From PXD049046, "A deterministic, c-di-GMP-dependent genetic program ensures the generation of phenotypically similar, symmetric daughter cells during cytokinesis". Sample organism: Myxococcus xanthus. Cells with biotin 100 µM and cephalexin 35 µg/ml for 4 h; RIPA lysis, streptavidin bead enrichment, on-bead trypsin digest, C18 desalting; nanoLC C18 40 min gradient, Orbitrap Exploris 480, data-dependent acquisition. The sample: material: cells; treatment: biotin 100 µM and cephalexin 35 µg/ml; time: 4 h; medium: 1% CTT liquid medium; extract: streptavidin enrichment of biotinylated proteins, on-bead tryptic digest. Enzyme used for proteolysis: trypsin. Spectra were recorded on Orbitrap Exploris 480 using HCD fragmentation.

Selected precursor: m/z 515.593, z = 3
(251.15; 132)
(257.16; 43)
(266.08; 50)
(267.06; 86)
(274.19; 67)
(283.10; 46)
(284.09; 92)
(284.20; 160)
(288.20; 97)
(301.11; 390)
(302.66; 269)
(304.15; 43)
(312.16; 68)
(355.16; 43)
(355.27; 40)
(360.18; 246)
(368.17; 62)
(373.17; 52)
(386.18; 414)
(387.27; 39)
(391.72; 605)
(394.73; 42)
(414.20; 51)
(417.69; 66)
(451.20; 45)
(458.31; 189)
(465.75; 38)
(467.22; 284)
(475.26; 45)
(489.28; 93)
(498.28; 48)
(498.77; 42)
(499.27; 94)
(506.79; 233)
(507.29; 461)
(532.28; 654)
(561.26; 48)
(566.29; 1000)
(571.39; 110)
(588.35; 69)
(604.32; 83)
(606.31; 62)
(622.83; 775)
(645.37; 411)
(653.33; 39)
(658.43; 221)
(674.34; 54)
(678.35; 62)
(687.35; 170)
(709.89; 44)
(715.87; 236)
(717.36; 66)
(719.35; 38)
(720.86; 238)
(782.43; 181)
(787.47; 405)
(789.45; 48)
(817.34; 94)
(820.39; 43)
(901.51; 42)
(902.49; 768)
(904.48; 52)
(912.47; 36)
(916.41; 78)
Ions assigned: 604.32 y5 | 302.66 y5²⁺ | 360.18 y6²⁺ | 417.69 y7²⁺ | 467.22 y8²⁺ | 566.29 y10²⁺ | 622.83 y11²⁺ | 687.35 y12²⁺ | 715.87 y13²⁺ | 301.11 b3 | 414.20 b4 | 499.27 y4-H2O | 817.34 y7-NH3 | 916.41 y8-NH3 | 678.35 y12-H2O²⁺ | 283.10 b3-H2O | 284.09 b3-NH3
Peptide candidates: {"NGEIVVVDDSGRER": "near certain"}
Modifications: none; Formula: C62H105N21O25; Theoretical neutral mass: 1543.7590 Da; Intensity explained: 37%; Cleavages seen: 8 of 13; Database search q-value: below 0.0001; Source protein: DNA-directed RNA polymerase subunit beta' (rpoC, Q1D7U2); Protein positions: 970-983; Organism: Myxococcus xanthus; Order not shown by the fragments: S10-R14
Probably mixed in: KDESIAIVR, 2+, precursor 515.80. Ions: 274.19 y2 | 373.17 b3 | 387.27 y3 | 458.31 y4 | 571.39 y5 | 658.43 y6 | 787.47 y7 | 902.49 y8